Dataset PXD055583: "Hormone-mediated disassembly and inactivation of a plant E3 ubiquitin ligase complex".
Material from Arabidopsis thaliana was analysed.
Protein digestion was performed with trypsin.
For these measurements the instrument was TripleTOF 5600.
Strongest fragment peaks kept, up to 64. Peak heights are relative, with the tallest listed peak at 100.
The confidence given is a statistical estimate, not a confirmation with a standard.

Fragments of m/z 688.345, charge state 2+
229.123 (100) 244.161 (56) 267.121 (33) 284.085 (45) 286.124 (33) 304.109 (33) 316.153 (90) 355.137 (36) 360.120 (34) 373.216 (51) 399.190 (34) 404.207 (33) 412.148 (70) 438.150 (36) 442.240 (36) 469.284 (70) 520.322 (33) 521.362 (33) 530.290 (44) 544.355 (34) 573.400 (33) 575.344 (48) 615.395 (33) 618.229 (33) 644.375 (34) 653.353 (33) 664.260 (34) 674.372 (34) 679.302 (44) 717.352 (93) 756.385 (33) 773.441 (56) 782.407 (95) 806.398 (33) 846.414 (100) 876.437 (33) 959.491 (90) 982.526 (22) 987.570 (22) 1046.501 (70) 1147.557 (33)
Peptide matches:
- LDTSLETM(+15.99)PQPK (0.99)
PTMs: oxidation on M8; Molecular formula: C58H98N14O22S; Share of listed intensity explained: 42%; Bonds covered: 7 of 11; Neutral mass: 1374.675 Da; Order taken from the database: L1-D2, T7-M8, P9-Q10, P11-K12
Explained peaks:
229.123 (100)(b2) 244.161 (56)(y2) 267.121 (33)(?) 284.085 (45)(?) 286.124 (33)(?) 304.109 (33)(?) 316.153 (90)(?) 355.137 (36)(?) 360.120 (34)(?) 373.216 (51)(?) 399.190 (34)(b4-H2O) 404.207 (33)(?) 412.148 (70)(?) 438.150 (36)(?) 442.240 (36)(?) 469.284 (70)(y4) 520.322 (33)(?) 521.362 (33)(?) 530.290 (44)(b5) 544.355 (34)(?) 573.400 (33)(?) 575.344 (48)(?) 615.395 (33)(?) 618.229 (33)(?) 644.375 (34)(?) 653.353 (33)(?) 664.260 (34)(?) 674.372 (34)(?) 679.302 (44)(?) 717.352 (93)(y6) 756.385 (33)(?) 773.441 (56)(?) 782.407 (95)(y7-CH4SO) 806.398 (33)(?) 846.414 (100)(y7) 876.437 (33)(?) 959.491 (90)(y8) 982.526 (22)(y9-CH4SO) 987.570 (22)(?) 1046.501 (70)(y9) 1147.557 (33)(y10)